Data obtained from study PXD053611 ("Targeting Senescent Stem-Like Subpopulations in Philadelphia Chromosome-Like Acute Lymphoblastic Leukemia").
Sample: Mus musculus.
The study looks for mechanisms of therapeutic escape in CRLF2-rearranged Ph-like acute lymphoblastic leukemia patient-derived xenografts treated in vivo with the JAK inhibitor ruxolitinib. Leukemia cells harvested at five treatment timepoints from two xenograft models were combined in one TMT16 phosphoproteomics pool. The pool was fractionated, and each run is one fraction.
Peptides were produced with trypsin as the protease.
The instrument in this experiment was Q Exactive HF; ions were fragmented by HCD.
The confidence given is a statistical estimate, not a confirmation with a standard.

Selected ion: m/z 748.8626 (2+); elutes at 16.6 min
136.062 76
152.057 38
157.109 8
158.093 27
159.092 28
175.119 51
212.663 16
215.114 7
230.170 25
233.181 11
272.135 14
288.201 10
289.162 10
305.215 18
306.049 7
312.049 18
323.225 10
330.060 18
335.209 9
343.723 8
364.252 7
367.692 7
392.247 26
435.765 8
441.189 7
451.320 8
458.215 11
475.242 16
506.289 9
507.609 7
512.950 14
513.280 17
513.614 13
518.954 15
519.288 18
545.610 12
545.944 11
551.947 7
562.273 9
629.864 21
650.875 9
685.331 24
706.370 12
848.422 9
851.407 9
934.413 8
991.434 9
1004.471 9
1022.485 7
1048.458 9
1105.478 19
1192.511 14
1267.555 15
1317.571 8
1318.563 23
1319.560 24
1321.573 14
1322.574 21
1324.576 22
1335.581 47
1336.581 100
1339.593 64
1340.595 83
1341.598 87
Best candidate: [+304.2071]-SGGGGGGGGSWGGRS (probable, 90%)
Mods: a TMTpro tag on the N-terminus
Error: +1.2 ppm
Share of listed intensity explained: 12%
Source protein: Heterogeneous nuclear ribonucleoprotein A0 (Hnrnpa0, Q9CX86)
Location: 273-287
Organism: Mus musculus
Peptide ends: one end was not made by the enzyme
Ion assignments:
| m/z | ion |
|---|---|
| 159.092 | Imm-W |
| 392.247 | b1+ |
| 1105.478 | y14+ |
| 305.215 | intact tag |
| 562.273 | y5+ |
| 506.289 | b3+ |
| 848.422 | b9+ |
| 991.434 | y12+ |
| 1048.458 | y13+ |
| 934.413 | y11+ |
| 364.252 | a1+ |